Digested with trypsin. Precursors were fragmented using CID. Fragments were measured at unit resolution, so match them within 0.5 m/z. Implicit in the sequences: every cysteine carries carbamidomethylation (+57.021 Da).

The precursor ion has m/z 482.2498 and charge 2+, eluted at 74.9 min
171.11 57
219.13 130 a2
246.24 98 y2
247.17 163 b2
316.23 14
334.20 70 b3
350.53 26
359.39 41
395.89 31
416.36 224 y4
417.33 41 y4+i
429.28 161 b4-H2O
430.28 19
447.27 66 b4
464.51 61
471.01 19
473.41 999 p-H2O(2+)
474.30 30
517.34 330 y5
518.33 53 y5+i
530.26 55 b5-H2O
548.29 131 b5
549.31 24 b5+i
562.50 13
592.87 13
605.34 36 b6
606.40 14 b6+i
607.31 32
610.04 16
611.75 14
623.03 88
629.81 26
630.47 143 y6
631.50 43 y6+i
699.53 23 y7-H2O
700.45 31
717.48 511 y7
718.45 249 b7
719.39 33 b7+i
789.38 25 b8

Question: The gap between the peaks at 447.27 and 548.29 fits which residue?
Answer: That is a gap of 101.02, so it matches threonine (T) (residue mass 101.05).

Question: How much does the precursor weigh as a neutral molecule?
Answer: 962.485 Da, where the mass equals 2 times (m/z − 1.00728).

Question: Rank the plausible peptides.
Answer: DMSLTGIAR
How sure: confident

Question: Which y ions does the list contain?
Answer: y2, y4, y5, y6 and y7.